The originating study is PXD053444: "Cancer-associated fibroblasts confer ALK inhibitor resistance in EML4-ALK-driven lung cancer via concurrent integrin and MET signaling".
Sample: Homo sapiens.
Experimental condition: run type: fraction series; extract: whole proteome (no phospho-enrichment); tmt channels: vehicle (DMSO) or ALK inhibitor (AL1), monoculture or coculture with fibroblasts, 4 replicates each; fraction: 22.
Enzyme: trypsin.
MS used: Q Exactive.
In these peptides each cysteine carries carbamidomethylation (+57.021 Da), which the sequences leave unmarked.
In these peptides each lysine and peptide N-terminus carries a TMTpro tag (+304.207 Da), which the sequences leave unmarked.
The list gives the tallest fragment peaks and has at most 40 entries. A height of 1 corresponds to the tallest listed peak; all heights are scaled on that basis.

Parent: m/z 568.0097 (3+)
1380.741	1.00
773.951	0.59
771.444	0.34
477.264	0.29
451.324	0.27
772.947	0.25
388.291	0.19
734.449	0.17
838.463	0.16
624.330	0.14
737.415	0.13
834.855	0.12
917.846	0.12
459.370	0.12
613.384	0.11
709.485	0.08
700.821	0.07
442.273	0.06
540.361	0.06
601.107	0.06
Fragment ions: y1 (451.324); y8^2+ (613.384); b2 (477.264); b3 (624.330); b4 (737.415); b5 (838.463); y4-NH3 (734.449)
Sequence: GDFITIGSRK (99%)
PTMs: only the fixed ones | Formula: C64[13C]14H130N16[15N]4O21 | Error: +0.1 ppm | Backbone bonds with an ion: 5 of 9 | Precursor neutral mass: 1701.007 Da